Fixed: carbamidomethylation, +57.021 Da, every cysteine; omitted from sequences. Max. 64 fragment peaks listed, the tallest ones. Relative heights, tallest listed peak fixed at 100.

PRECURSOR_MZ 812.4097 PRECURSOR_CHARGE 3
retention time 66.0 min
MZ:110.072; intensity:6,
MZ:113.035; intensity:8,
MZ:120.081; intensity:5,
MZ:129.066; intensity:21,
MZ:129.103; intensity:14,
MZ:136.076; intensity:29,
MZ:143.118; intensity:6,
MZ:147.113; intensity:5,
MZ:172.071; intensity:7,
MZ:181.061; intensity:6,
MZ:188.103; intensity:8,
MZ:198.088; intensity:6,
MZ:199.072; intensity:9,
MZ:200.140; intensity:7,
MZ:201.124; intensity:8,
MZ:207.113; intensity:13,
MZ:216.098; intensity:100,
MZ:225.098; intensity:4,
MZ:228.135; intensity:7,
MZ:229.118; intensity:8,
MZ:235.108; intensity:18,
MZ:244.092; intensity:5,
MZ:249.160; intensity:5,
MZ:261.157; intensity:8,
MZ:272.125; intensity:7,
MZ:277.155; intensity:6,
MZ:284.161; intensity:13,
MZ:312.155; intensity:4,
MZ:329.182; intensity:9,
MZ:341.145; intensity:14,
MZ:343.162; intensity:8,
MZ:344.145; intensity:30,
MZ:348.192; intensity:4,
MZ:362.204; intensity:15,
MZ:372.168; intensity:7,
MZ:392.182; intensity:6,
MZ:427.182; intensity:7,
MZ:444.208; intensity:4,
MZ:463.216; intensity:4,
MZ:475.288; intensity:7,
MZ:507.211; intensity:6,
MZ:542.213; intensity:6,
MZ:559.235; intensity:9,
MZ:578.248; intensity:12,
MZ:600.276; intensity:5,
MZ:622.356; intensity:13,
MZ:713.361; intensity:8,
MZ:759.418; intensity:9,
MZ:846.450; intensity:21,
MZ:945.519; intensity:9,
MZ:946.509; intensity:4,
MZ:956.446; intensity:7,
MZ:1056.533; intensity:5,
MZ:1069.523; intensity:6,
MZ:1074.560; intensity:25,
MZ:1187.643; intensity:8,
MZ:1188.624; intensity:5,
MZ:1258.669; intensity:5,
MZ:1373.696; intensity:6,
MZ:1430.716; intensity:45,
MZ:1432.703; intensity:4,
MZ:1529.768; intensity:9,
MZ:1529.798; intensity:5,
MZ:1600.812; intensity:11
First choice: TNIDDIYAVGDAIEVSHFITNK (confidence 99%)
Modifications: none
Formula: C108H167N27O37
Matched intensity: 80%
Cleavages seen: 19 of 21
Protein match: Coenzyme A disulfide reductase (TPE_2679, S6A585)
Location: 272-293
Measured neutral mass: 2434.207 Da
Stretches of unproven order: T1-N2, I6-Y7
Peaks accounted for:
mz,ion
110.072,Imm-H
120.081,Imm-F
129.103,y1-H2O+
136.076,Imm-Y
147.113,y1+
188.103,a2+
198.088,b2-H2O+
199.072,b2-NH3+
200.140,NI-CO internal
201.124,ID-CO internal
207.113,YA-CO internal
216.098,b2+
225.098,SH internal
228.135,NI internal
229.118,ID internal
235.108,YA internal
244.092,GDA internal
249.160,IY-CO internal
261.157,y2+
272.125,VGD internal
277.155,IY internal
312.155,b3-NH3+
329.182,b3+
343.162,NID internal
344.145,IDD internal
348.192,IYA internal
362.204,y3+
372.168,SHF internal
392.182,DIY internal
427.182,b4-NH3+
444.208,b4+
463.216,DIYA internal
475.288,y4+
507.211,DDIY internal
542.213,b5-NH3+
559.235,b5+
622.356,y5+
759.418,y6+
846.450,y7+
945.519,y8+
1074.560,y9+
1187.643,y10+
1258.669,y11+
1373.696,y12+
1430.716,y13+
1529.798,y14+
1600.812,y15+

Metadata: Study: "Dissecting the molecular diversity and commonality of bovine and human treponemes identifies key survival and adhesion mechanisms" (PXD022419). Conditions of this sample: organism: Treponema pedis; material: cell pellet. The digesting enzyme was trypsin. These spectra were measured on Q Exactive.